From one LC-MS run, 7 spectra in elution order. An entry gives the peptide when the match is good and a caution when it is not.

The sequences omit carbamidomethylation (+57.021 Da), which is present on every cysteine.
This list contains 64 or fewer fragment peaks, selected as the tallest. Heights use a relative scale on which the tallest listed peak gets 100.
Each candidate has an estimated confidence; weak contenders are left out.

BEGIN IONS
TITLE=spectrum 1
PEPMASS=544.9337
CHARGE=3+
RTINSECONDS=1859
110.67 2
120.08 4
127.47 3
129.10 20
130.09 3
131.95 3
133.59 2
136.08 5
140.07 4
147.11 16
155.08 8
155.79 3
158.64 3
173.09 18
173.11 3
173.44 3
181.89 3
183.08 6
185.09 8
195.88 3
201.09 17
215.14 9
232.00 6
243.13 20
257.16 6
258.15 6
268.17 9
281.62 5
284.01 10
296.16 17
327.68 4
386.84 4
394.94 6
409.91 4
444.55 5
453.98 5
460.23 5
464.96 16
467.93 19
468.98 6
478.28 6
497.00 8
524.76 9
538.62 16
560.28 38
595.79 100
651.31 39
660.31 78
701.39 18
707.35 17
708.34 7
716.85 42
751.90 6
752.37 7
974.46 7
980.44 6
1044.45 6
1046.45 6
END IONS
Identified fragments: 147.11 (y1), 460.23 (y7 2+), 524.76 (y8 2+), 560.28 (y9 2+), 595.79 (y10 2+), 660.31 (y11 2+), 716.85 (y12 2+), 752.37 (y13 2+), 201.09 (b2), 129.10 (y1-H2O), 130.09 (y1-NH3), 257.16 (y2-H2O), 258.15 (y2-NH3), 651.31 (y11-H2O 2+), 708.34 (y12-NH3 2+), 183.08 (b2-H2O), 296.16 (b3-H2O), 173.09 (a2), 215.14 (int LE-CO), 243.13 (int LE)
Best candidate: EALEAAEREETQ(+0.98)QK, probability 80% or EALEAAEREETQQ(+0.98)K, probability 20%
The doubt is over which residue is modified.

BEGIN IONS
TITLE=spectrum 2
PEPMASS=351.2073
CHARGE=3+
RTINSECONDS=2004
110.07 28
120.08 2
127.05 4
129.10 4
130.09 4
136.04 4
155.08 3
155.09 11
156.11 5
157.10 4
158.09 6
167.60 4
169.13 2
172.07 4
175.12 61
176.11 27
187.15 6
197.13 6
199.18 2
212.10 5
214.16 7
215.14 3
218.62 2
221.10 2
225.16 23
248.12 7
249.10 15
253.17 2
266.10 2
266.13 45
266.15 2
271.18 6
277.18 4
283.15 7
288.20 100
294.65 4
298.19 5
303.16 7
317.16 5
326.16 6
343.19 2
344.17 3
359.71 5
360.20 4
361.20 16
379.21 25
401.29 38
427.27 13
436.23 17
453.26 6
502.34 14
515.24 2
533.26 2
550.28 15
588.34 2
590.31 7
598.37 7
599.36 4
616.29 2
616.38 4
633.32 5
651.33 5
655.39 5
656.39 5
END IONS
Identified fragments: 175.12 (y1), 288.20 (y2), 401.29 (y3), 502.34 (y4), 616.38 (y5), 266.13 (b2), 379.21 (b3), 436.23 (b4), 218.62 (b4 2+), 550.28 (b5), 651.33 (b6), 326.16 (b6 2+), 158.09 (y1-NH3), 271.18 (y2-NH3), 598.37 (y5-H2O), 599.36 (y5-NH3), 655.39 (y6-H2O), 248.12 (b2-H2O), 249.10 (b2-NH3), 361.20 (b3-H2O), 633.32 (b6-H2O), 317.16 (b6-H2O 2+), 172.07 (int GN), 187.15 (int TL-CO), 197.13 (int TL-H2O), 215.14 (int TL), 110.07 (Imm-H)
Best candidate: HQIGNTLIR, probability 99%

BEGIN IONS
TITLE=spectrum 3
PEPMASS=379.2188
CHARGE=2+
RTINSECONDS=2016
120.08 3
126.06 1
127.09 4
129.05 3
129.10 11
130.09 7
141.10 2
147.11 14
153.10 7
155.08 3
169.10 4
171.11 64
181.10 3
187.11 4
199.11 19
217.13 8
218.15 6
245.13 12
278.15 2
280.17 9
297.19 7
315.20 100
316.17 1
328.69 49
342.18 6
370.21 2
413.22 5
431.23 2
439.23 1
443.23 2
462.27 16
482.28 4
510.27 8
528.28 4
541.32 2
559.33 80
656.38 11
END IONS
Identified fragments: 147.11 (y1), 218.15 (y2), 315.20 (y3), 462.27 (y4), 559.33 (y5), 280.17 (y5 2+), 656.38 (y6), 328.69 (y6 2+), 199.11 (b2), 443.23 (b4), 129.10 (y1-H2O), 130.09 (y1-NH3), 297.19 (y3-H2O), 181.10 (b2-H2O), 278.15 (b3-H2O), 171.11 (a2), 370.21 (parent-H2O 2+), 141.10 (int PA-CO), 169.10 (int PA), 217.13 (int PF-CO), 245.13 (int PF), 316.17 (int FPA), 342.18 (int PPF), 413.22 (int PFPA), 439.23 (int PPFP), 510.27 (int PPFPA), 120.08 (Imm-F)
Best candidate: TPPFPAK, probability 99%

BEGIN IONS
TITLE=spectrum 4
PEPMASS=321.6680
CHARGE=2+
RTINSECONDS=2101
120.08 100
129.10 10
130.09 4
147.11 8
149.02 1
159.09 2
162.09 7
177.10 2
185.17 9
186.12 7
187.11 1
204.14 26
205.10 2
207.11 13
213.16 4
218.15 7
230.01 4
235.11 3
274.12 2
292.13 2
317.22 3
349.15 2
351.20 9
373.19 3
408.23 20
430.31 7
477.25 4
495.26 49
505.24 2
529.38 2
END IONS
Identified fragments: 147.11 (y1), 204.14 (y2), 351.20 (y3), 408.23 (y4), 495.26 (y5), 235.11 (b2), 292.13 (b3), 129.10 (y1-H2O), 130.09 (y1-NH3), 186.12 (y2-H2O), 187.11 (y2-NH3), 477.25 (y5-H2O), 274.12 (b3-H2O), 207.11 (a2), 177.10 (int GF-CO), 205.10 (int GF), 349.15 (int SGFG), 120.08 (Imm-F)
Best candidate: FSGFGK, probability 99%

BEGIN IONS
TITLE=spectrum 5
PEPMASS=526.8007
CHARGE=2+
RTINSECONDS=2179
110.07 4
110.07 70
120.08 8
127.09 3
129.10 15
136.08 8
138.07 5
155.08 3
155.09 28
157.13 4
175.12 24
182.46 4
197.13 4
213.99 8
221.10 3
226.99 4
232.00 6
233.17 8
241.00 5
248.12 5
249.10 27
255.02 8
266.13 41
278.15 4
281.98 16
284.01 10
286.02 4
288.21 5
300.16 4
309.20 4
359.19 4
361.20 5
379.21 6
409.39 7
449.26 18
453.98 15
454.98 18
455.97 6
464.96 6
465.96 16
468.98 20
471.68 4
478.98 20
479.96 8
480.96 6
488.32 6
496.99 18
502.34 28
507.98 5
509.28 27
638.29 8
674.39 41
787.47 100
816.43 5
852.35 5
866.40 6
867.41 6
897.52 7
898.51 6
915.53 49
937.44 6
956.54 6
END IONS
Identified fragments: 175.12 (y1), 288.21 (y2), 502.34 (y4), 674.39 (y6), 787.47 (y7), 915.53 (y8), 266.13 (b2), 379.21 (b3), 897.52 (y8-H2O), 898.51 (y8-NH3), 449.26 (y8-H2O 2+), 248.12 (b2-H2O), 249.10 (b2-NH3), 361.20 (b3-H2O), 110.07 (Imm-H)
Best candidate: HQIGN(+0.98)TLIR, probability 99%

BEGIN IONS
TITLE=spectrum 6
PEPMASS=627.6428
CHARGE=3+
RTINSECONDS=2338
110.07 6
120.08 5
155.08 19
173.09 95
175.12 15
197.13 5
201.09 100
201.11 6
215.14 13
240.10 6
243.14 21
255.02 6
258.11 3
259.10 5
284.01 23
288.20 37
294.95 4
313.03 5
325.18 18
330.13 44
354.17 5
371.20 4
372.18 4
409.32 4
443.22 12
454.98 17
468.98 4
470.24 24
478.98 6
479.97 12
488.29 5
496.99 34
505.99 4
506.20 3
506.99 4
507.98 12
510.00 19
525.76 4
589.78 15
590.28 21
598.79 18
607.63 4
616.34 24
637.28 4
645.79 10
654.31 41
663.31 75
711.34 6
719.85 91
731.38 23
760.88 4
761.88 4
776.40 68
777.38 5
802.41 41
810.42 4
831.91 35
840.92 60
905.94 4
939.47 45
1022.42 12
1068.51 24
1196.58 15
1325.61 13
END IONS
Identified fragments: 175.12 (y1), 288.20 (y2), 488.29 (y4), 616.34 (y5), 731.38 (y6), 802.41 (y7), 939.47 (y8), 470.24 (y8 2+), 1068.51 (y9), 1196.58 (y10), 598.79 (y10 2+), 1325.61 (y11), 663.31 (y11 2+), 719.85 (y12 2+), 776.40 (y13 2+), 840.92 (y14 2+), 201.09 (b2), 330.13 (b3), 443.22 (b4), 525.76 (y9-H2O 2+), 589.78 (y10-H2O 2+), 590.28 (y10-NH3 2+), 654.31 (y11-H2O 2+), 711.34 (y12-NH3 2+), 831.91 (y14-H2O 2+), 173.09 (a2), 215.14 (int EL-CO), 243.14 (int EL), 258.11 (int Q(+0.98)Q), 259.10 (int EE), 354.17 (int EEL-H2O), 371.20 (int IQ(+0.98)Q), 372.18 (int EEL), 110.07 (Imm-H)
Best candidate: AEELIQ(+0.98)QEHADQAEIR, probability 99%

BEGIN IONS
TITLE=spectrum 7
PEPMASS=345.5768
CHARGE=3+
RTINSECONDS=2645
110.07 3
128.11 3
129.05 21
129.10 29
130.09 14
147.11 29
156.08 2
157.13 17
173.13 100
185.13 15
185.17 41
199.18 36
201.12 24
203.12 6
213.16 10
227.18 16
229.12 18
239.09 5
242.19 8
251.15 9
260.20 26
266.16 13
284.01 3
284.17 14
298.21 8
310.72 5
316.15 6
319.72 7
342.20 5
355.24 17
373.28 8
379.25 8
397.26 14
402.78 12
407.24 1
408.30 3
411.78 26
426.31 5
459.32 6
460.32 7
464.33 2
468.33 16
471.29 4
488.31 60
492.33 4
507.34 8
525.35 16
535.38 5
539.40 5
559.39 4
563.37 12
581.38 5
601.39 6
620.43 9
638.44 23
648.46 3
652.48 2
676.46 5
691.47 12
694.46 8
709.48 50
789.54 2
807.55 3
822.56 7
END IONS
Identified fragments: 147.11 (y1), 284.17 (y2), 397.26 (y3), 525.35 (y4), 638.44 (y5), 319.72 (y5 2+), 709.48 (y6), 355.24 (y6 2+), 822.56 (y7), 411.78 (y7 2+), 468.33 (y8 2+), 213.16 (b2), 129.10 (y1-H2O), 130.09 (y1-NH3), 266.16 (y2-H2O), 379.25 (y3-H2O), 507.34 (y4-H2O), 185.17 (a2), 298.21 (int LLA), 426.31 (int LALK), 492.33 (int LKLH), 110.07 (Imm-H)
Best candidate: VLLALKLHK, probability 99%

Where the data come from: The sample comes from Homo sapiens. enzyme=trypsin. Precursors were fragmented using HCD.